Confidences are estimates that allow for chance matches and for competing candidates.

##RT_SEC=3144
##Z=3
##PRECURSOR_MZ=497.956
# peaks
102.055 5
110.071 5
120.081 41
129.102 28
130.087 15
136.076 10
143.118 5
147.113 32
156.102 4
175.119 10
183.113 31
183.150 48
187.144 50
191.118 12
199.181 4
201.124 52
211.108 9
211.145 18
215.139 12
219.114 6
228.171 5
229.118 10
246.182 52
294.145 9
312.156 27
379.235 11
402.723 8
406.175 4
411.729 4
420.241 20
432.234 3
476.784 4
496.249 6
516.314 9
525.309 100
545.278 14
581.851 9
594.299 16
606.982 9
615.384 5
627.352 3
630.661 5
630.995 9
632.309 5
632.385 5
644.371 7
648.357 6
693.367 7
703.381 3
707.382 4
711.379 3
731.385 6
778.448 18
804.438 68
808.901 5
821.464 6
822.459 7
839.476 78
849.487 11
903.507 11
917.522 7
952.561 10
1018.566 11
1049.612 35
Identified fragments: {"a1": 102.055, "y1-H2O": 129.102, "y1-NH3": 130.087, "y1": 147.113, "internal LP-CO": 183.150, "internal TL-CO": 187.144, "a2": 201.124, "b2-H2O": 211.108, "internal LP": 211.145, "internal TL": 215.139, "y2-H2O": 228.171, "b2": 229.118, "y2": 246.182, "b3-H2O": 312.156, "y7-NH3++": 411.729, "y7++": 420.241, "y8++": 476.784, "y9++": 525.309, "y10++": 581.851, "internal PRPQD": 594.299, "internal PRPQDV": 693.367, "y7-H2O": 821.464, "y7": 839.476, "y8": 952.561, "y9": 1049.612}
Best hit: EVTLPLPRPQDVK 0.99
Share of listed intensity explained: 62%
Protein match: Collagen alpha-1(XII) chain (Col12a1, Q60847)
Position in protein: 1561-1573
Protein's organism: Mus musculus
Residues whose order the peaks leave open: E1-V2, P7-D11

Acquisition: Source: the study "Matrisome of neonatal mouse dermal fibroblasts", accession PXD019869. organism=Mus musculus. Sample conditions: material: extracellular matrix deposited by neonatal dermal fibroblasts; genotype: wild type; extract: decellularized matrix, urea solubilized, deglycosylated, Lys-C/trypsin digest. Enzymatic digestion was performed using trypsin. Measured on LTQ Orbitrap Velos.